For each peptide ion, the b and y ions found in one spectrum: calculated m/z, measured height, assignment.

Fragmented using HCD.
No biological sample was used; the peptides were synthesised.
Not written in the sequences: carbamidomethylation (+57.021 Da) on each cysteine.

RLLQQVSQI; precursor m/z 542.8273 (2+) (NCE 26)
132.102 -- 126 "y1"
256.171 -- 31 "b4++"
260.160 -- 170 "y2"
270.192 -- 36 "b2"
320.200 -- 272 "b5++"
347.193 -- 207 "y3"
369.735 -- 243 "b6++"
383.277 -- 119 "b3"
413.251 -- 169 "b7++"
446.261 -- 28 "y4"
477.280 -- 38 "b8++"
511.335 -- 221 "b4"
574.320 -- 32 "y5"
639.394 -- 577 "b5"
702.378 -- 19 "y6"
738.462 -- 999 "b6"
825.494 -- 493 "b7"
953.553 -- 398 "b8"

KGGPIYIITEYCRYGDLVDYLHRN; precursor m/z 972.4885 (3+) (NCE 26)
133.061 -- 101 "y1"
186.124 -- 78 "b2"
453.282 -- 195 "b5"
616.345 -- 256 "b6"
702.368 -- 745 "y5"
729.429 -- 223 "b7"
776.403 -- 69 "b13++"
817.395 -- 90 "y6"
842.513 -- 123 "b8"
916.464 -- 99 "y7"
922.431 -- 319 "y14++"
943.959 -- 999 "b16++"
1000.501 -- 120 "b17++"
1029.548 -- 459 "y8"
1037.476 -- 430 "y16++"
1094.018 -- 680 "y17++"
1107.549 -- 655 "b19++"
1150.560 -- 602 "y18++"
1232.092 -- 259 "y19++"
1337.160 -- 185 "y21++"
1365.671 -- 101 "y22++"
1394.182 -- 374 "y23++"

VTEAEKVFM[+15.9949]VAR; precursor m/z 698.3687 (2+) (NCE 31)
175.119 -- 264 "y1"
201.123 -- 445 "b2"
246.156 -- 158 "y2"
330.166 -- 176 "b3"
401.203 -- 219 "b4"
433.749 -- 149 "y7++"
492.260 -- 125 "y4"
498.271 -- 70 "y8++"
530.246 -- 229 "b5"
533.789 -- 501 "y9++"
598.311 -- 595 "y10++"
639.328 -- 651 "y5"
648.834 -- 999 "y11++"
658.341 -- 167 "b6"
738.397 -- 864 "y6"
757.409 -- 379 "b7"
866.492 -- 739 "y7"
995.534 -- 548 "y8"
1066.571 -- 332 "y9"
1195.614 -- 257 "y10"

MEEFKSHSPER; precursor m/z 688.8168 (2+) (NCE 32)
175.119 -- 266 "y1"
261.090 -- 471 "b2"
304.162 -- 17 "y2"
313.156 -- 24 "y5++"
356.672 -- 30 "y6++"
390.133 -- 525 "b3"
401.214 -- 249 "y3"
420.720 -- 110 "y7++"
488.246 -- 367 "y4"
494.254 -- 270 "y8++"
537.201 -- 90 "b4"
558.775 -- 309 "y9++"
623.297 -- 225 "y10++"
625.305 -- 392 "y5"
665.296 -- 39 "b5"
712.337 -- 999 "y6"
752.328 -- 90 "b6"
840.432 -- 433 "y7"
889.387 -- 54 "b7"
976.419 -- 57 "b8"
987.501 -- 258 "y8"
1116.543 -- 212 "y9"
1202.515 -- 59 "b10"
1245.586 -- 61 "y10"

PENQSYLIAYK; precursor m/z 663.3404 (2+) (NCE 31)
147.113 -- 445 "y1"
227.103 -- 999 "b2"
310.176 -- 650 "y2"
341.146 -- 345 "b3"
381.213 -- 820 "y3"
469.204 -- 272 "b4"
494.297 -- 304 "y4"
556.236 -- 98 "b5"
607.381 -- 221 "y5"
614.814 -- 25 "y10++"
770.445 -- 180 "y6"
832.384 -- 286 "b7"
857.477 -- 492 "y7"
945.468 -- 109 "b8"
985.535 -- 189 "y8"
1016.505 -- 106 "b9"
1099.578 -- 731 "y9"
1228.621 -- 309 "y10"

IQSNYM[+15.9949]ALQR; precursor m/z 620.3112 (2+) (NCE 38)
175.119 -- 693 "y1"
242.150 -- 735 "b2"
303.178 -- 392 "y2"
329.182 -- 124 "b3"
416.262 -- 365 "y3"
487.299 -- 891 "y4"
634.334 -- 483 "y5"
797.397 -- 323 "y6"
911.440 -- 194 "y7"
998.472 -- 999 "y8"
1126.531 -- 86 "y9"

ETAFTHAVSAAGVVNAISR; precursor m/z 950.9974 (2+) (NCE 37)
175.119 -- 358 "y1"
231.098 -- 106 "b2"
262.151 -- 108 "y2"
302.135 -- 245 "b3"
676.376 -- 125 "y14++"
687.310 -- 126 "b6"
758.347 -- 226 "b7"
815.473 -- 289 "y8"
886.510 -- 360 "y9"
957.548 -- 280 "y10"
1044.580 -- 999 "y11"
1143.648 -- 911 "y12"
1214.685 -- 866 "y13"
1351.744 -- 265 "y14"
1452.792 -- 145 "y15"

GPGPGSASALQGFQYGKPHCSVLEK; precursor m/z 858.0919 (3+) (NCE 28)
147.113 -- 184 "y1"
155.081 -- 583 "b2"
212.103 -- 367 "b3"
276.155 -- 203 "y2"
309.156 -- 178 "b4"
366.177 -- 321 "b5"
389.239 -- 292 "y3"
436.718 -- 50 "y7++"
453.209 -- 184 "b6"
485.245 -- 135 "y8++"
488.308 -- 54 "y4"
524.246 -- 182 "b7"
549.292 -- 91 "y9++"
575.340 -- 64 "y5"
577.803 -- 112 "y10++"
611.278 -- 91 "b8"
659.335 -- 171 "y11++"
682.315 -- 144 "b9"
723.364 -- 86 "y12++"
735.371 -- 142 "y6"
795.400 -- 155 "b10"
796.898 -- 72 "y13++"
825.409 -- 392 "y14++"
872.429 -- 138 "y7"
889.438 -- 220 "y15++"
919.453 -- 51 "b19++"
923.458 -- 171 "b11"
945.980 -- 287 "y16++"
969.482 -- 999 "y8"
980.480 -- 181 "b12"
981.499 -- 317 "y17++"
1025.015 -- 715 "y18++"
1060.533 -- 479 "y19++"
1092.518 -- 70 "b22++"
1097.577 -- 72 "y9"
1104.049 -- 255 "y20++"
1127.548 -- 54 "b13"
1132.560 -- 276 "y21++"
1149.060 -- 83 "b23++"
1154.599 -- 219 "y10"
1181.086 -- 220 "y22++"
1209.597 -- 680 "y23++"
1213.582 -- 83 "b24++"
1255.607 -- 78 "b14"
1317.662 -- 143 "y11"
1418.670 -- 68 "b15"
1445.721 -- 57 "y12"
1649.810 -- 49 "y14"

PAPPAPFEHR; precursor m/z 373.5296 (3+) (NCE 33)
156.593 -- 39 "y2++"
169.097 -- 583 "b2"
175.119 -- 395 "y1"
266.150 -- 999 "b3"
294.648 -- 16 "y4++"
312.178 -- 592 "y2"
343.174 -- 739 "y5++"
363.203 -- 212 "b4"
378.693 -- 78 "y6++"
427.219 -- 116 "y7++"
434.240 -- 380 "b5"
441.220 -- 399 "y3"
475.746 -- 171 "y8++"
531.293 -- 18 "b6"
588.289 -- 588 "y4"
685.342 -- 877 "y5"
756.379 -- 185 "y6"
853.432 -- 489 "y7"

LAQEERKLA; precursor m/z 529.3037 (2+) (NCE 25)
185.128 -- 135 "b2"
203.139 -- 74 "y2"
313.187 -- 90 "b3"
428.238 -- 243 "b7++"
437.243 -- 415 "y7++"
472.762 -- 412 "y8++"
484.780 -- 999 "b8++"
487.335 -- 86 "y4"
616.378 -- 113 "y5"
727.373 -- 28 "b6"
745.420 -- 245 "y6"
855.468 -- 143 "b7"
873.479 -- 266 "y7"
944.516 -- 83 "y8"

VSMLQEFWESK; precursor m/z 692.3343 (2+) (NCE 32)
147.113 -- 799 "y1"
187.108 -- 894 "b2"
234.145 -- 574 "y2"
318.148 -- 245 "b3"
363.187 -- 220 "y3"
549.267 -- 474 "y4"
696.335 -- 504 "y5"
825.378 -- 999 "y6"
953.436 -- 804 "y7"
1066.520 -- 587 "y8"
1284.593 -- 513 "y10"

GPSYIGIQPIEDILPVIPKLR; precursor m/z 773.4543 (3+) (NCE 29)
155.081 -- 46 "b2"
175.119 -- 35 "y1"
242.114 -- 77 "b3"
257.179 -- 9 "y4++"
288.203 -- 8 "y2"
313.721 -- 8 "y5++"
405.177 -- 77 "b4"
411.782 -- 349 "y7++"
468.324 -- 75 "y8++"
513.351 -- 245 "y4"
518.261 -- 103 "b5"
575.282 -- 33 "b6"
626.435 -- 72 "y5"
646.900 -- 17 "y11++"
688.366 -- 100 "b7"
725.503 -- 39 "y6"
751.969 -- 234 "y13++"
815.998 -- 71 "y14++"
822.556 -- 999 "y7"
872.540 -- 25 "y15++"
901.051 -- 219 "y16++"
913.478 -- 11 "b9"
935.640 -- 127 "y8"
957.593 -- 111 "y17++"
1026.562 -- 30 "b10"
1039.125 -- 22 "y18++"
1048.724 -- 22 "y9"
1082.641 -- 20 "y19++"
1155.604 -- 14 "b11"
1163.751 -- 30 "y10"
1270.631 -- 149 "b12"
1292.794 -- 32 "y11"
1383.715 -- 76 "b13"
1496.800 -- 23 "b14"
1502.930 -- 54 "y13"